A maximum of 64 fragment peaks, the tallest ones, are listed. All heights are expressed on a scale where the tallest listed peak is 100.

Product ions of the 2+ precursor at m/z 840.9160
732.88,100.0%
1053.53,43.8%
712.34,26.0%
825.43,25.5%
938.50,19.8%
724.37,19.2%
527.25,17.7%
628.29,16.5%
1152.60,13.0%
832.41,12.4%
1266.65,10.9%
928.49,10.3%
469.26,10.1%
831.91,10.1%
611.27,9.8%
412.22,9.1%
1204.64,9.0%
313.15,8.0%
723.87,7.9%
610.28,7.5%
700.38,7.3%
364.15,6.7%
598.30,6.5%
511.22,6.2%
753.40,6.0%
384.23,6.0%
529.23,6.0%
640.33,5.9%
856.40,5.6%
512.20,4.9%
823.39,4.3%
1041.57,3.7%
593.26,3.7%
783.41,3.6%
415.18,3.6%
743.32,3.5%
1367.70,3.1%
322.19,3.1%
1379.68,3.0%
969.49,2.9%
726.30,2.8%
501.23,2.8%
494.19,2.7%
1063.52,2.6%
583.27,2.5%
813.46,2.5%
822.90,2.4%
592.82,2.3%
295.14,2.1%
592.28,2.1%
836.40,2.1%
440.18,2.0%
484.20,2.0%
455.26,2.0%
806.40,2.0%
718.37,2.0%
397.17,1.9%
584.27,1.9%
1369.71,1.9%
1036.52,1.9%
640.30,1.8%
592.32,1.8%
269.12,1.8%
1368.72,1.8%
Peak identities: internal FF (295.14), internal PTN (313.15), y2 (322.19), b4-H2O (397.17), internal PTNV (412.22), b4 (415.18), y3 (469.26), a5 (501.23), b5-H2O (511.22), b5-NH3 (512.20), internal PTNVD (527.25), b5 (529.23), y4 (598.30), b6-H2O (610.28), b6-NH3 (611.27), b6 (628.29), internal PTNVDL (640.33), y5 (712.34), y12-H2O^2 (723.87), y12-NH3^2 (724.37), y12^2 (732.88), b7 (743.32), y13^2 (783.41), y6 (825.43), parent-H2O^2 (831.91), parent-NH3^2 (832.41), b8 (856.40), y7 (938.50), b9 (969.49), y8-NH3 (1036.52), y8 (1053.53), y9 (1152.60), y10 (1266.65), y11 (1367.70)
Sequence: DTPTNVDLLNEFFR, probability 99%
Error: +1.2 ppm; Explained intensity: 81%; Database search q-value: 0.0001; Precursor neutral mass: 1679.817 Da

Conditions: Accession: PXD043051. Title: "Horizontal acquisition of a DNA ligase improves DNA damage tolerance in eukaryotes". Sample from Adineta vaga. The sample: material: whole animal soluble protein extract. Digestion enzyme: trypsin. The mass spectrometer used for acquisition was timsTOF Pro.